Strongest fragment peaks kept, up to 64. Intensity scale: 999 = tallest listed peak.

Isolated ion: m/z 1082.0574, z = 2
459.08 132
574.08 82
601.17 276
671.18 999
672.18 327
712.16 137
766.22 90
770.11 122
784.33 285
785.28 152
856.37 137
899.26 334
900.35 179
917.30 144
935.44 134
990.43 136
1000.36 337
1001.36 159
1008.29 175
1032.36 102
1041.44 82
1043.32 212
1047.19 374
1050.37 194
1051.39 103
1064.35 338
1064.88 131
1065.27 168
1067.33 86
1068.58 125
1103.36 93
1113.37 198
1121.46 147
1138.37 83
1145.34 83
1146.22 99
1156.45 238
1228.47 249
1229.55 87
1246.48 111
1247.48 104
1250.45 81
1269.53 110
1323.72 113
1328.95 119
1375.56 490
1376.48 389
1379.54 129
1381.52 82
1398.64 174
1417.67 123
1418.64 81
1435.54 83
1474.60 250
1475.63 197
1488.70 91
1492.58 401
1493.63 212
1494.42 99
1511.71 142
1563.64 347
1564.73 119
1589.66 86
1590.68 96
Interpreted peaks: 459.08: y4; 574.08: y5 or b5; 671.18: y6; 672.18: y6 isotope; 784.33: y7; 785.28: y7 isotope; 899.26: y8; 900.35: y8 isotope; 917.30: b8-H2O; 935.44: b8; 1000.36: y9; 1001.36: y9 isotope; 1032.36: b9-H2O; 1050.37: b9; 1051.39: b9 isotope; 1113.37: y10; 1228.47: y11; 1229.55: y11 isotope; 1246.48: b11-H2O; 1247.48: b11-H2O isotope; 1375.56: y12; 1376.48: y12 isotope; 1379.54: b12; 1474.60: b13-H2O; 1475.63: b13-H2O isotope; 1488.70: y13; 1492.58: b13; 1493.63: b13 isotope; 1589.66: y14 or b14
Likeliest peptide: ITMDLTIFDITDLPDNAVR 99%
Precursor error: +3.4 ppm
Backbone bonds with an ion: 9 of 18
Order not fixed by the main ion series: I1-T6, P14-D15, N16-R19

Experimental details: Sample species: Rhizobium cf. leguminosarum. Sample conditions: material: whole cell lysate; treatment: sulfoquinovose. The digesting enzyme was trypsin. The instrument was LTQ Orbitrap Elite, and the fragmentation method was CID. Fragment tolerance: 0.5 m/z.